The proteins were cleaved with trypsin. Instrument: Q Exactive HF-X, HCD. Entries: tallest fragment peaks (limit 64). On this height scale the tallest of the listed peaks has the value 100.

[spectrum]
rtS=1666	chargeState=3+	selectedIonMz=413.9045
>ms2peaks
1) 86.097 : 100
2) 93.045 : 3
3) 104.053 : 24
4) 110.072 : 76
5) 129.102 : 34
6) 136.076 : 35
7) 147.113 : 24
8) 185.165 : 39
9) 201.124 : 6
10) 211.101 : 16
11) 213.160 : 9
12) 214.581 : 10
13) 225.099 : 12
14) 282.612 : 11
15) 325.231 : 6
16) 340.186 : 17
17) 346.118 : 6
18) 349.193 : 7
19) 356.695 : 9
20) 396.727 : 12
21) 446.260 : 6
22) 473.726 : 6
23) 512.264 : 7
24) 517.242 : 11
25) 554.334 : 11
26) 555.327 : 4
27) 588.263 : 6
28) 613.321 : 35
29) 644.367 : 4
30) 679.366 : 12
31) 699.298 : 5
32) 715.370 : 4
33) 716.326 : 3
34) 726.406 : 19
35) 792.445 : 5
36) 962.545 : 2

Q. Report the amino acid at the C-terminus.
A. K = lysine.

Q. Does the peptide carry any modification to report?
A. Negative.

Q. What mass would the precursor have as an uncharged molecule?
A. 1238.692 Da, which is the difference m/z − 1.00728 multiplied by 3.

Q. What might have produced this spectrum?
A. HRVTGQIVAMK (0.99)

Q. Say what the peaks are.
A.
| m/z | ion |
|---|---|
| 86.097 | imm L/I |
| 104.053 | imm M |
| 110.072 | imm H |
| 129.102 | y1-H2O |
| 147.113 | y1 |
| 185.165 | int(IV-CO) |
| 201.124 | int(VT) |
| 213.160 | int(IV) |
| 340.186 | b6^2 |
| 349.193 | y3 |
| 396.727 | b7^2 |
| 446.260 | b8^2 |
| 679.366 | b6 |
| 792.445 | b7 |
| 962.545 | b9 |